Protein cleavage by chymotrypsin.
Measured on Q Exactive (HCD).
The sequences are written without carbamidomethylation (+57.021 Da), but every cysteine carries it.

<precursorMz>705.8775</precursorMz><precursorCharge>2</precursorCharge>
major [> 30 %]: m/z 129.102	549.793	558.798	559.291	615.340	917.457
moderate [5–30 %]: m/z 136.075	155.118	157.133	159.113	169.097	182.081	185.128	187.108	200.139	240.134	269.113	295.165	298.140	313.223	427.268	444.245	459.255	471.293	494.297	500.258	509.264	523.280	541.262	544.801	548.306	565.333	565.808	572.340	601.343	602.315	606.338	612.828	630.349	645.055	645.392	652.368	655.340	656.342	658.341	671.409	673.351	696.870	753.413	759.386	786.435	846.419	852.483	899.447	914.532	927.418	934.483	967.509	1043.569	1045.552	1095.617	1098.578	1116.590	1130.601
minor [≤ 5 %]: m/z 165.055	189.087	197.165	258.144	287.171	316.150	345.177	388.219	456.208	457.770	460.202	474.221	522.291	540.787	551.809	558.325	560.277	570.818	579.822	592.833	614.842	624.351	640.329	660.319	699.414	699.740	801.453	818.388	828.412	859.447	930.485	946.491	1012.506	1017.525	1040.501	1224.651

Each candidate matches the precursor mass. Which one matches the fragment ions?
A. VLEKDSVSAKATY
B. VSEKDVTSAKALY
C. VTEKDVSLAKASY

Best fit: B

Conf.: high
Annotated peaks: imm(Y) 136.075 | int AL-CO 157.133 | a2 159.113 | b2-H2O 169.097 | y1 182.081 | int AL 185.128 | b2 187.108 | int TS 189.087 | int AK 200.139 | int EK-H2O 240.134 | int EK 258.144 | int SAK 287.171 | y2 295.165 | b3-H2O 298.140 | int KAL 313.223 | b3 316.150 | int SEK 345.177 | int TSAK 388.219 | b4 444.245 | int SEKD 460.202 | y4 494.297 | b10++ 523.280 | b5-H2O 541.262 | y10++ 548.306 | b11-H2O++ 549.793 | b11++ 558.798 | y5 565.333 | b12-H2O++ 606.338 | y11++ 612.828 | b12++ 615.340 | a6 630.349 | b6-H2O 640.329 | y6 652.368 | y12++ 656.342 | b6 658.341 | precursor-H2O++ 696.870 | y7 753.413 | b7 759.386 | b8-H2O 828.412 | b8 846.419 | y8 852.483 | b9-H2O 899.447 | b9 917.457 | y9 967.509 | b10 1045.552 | b11-H2O 1098.578 | b11 1116.590 | y11 1224.651